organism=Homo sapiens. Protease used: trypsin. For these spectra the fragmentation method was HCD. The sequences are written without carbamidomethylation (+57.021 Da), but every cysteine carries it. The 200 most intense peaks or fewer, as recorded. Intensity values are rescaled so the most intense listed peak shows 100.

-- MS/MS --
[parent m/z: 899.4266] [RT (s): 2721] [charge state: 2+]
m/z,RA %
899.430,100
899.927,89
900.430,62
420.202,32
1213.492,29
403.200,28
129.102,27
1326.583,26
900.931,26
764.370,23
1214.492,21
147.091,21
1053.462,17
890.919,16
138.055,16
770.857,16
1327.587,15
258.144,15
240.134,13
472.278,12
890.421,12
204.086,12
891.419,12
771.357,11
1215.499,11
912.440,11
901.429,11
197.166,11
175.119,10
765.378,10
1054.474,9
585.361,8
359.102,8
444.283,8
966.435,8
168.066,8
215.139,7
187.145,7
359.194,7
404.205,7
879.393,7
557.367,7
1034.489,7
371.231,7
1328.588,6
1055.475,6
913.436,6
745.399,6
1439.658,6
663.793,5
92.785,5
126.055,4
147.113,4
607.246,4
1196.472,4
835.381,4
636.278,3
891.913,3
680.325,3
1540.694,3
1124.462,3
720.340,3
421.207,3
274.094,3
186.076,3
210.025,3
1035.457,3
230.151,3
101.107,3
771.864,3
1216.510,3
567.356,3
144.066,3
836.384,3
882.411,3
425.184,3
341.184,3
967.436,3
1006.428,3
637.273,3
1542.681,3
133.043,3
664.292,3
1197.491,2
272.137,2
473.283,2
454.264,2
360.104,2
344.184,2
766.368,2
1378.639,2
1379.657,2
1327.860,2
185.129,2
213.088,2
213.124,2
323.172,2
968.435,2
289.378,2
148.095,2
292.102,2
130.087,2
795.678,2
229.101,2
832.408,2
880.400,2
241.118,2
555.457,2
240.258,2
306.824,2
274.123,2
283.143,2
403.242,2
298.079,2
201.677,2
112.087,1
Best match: KETILCSSDKTDMNR [99%]
Mods: only the fixed ones; Calculated monoisotopic mass: 1796.8397 Da; Explained intensity: 74%; Species: Homo sapiens
Ion assignments:
a1: 101.11
Imm-R-NH3: 112.09
Imm-C(cam): 133.04
y1: 175.12
internal TI-CO: 187.15
internal TI: 215.14
a2: 230.15
b2-H2O: 240.13
b2-NH3: 241.12
b2: 258.14
y2-NH3: 272.14
internal LC: 274.12
b3-H2O: 341.18
internal ETI: 344.18
b3: 359.19
y3: 420.20
y3+i: 421.21
a4: 444.28
b4-H2O: 454.26
b4: 472.28
b4+i: 473.28
a5: 557.37
b5-H2O: 567.36
b5: 585.36
y10^2: 607.25
y5: 636.28
y11^2: 663.79
y11^2+i: 664.29
y12^2: 720.34
b6: 745.40
y6: 764.37
y6+i: 765.38
y13^2: 770.86
y13^2+i: 771.36
y13^2+2i: 771.86
b7: 832.41
y14^2: 835.38
y7: 879.39
y7+i: 880.40
p-H2O^2: 890.42
p-NH3^2: 890.92
p-NH3^2+i: 891.42
p-NH3^2+2i: 891.91
p^2: 899.43
p^2+i: 899.93
p^2+2i: 900.43
p^2+3i: 900.93
y8: 966.44
y8+i: 967.44
y8+2i: 968.44
b9: 1034.49
y9-H2O: 1035.46
y9: 1053.46
y9+i: 1054.47
y9+2i: 1055.48
y10-NH3: 1196.47
y10: 1213.49
y10+i: 1214.49
y10+2i: 1215.50
y10+3i: 1216.51
y11: 1326.58
y11+i: 1327.59
y11+2i: 1328.59
b12: 1378.64
y12: 1439.66
y13: 1540.69